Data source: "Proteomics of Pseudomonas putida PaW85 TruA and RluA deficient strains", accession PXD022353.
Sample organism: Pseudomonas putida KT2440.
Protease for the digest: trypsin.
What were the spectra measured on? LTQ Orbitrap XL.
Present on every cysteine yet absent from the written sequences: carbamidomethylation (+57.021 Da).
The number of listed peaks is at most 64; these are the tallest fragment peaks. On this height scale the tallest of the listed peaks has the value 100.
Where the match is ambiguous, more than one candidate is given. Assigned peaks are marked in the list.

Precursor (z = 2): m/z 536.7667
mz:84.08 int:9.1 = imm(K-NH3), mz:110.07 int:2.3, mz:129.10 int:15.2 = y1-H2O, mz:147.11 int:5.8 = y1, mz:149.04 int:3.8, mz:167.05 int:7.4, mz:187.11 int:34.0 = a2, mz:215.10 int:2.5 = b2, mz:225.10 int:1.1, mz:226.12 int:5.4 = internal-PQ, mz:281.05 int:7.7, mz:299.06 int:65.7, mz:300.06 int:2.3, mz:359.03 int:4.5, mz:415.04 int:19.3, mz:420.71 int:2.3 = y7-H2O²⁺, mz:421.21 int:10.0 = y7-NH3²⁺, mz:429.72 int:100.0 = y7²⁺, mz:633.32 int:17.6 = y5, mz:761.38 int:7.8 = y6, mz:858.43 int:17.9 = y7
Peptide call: DVPQTQQEK
Confidence: very strong
Share of listed intensity explained: 67%
Bond coverage: 4 of 8
From protein: Phosphate starvation-inducible protein, PSIF (PP_4851, Q88DH4)
Location: 69-77
Neutral mass: 1071.519 Da
Order not fixed by the main ion series: D1-V2, T5-E8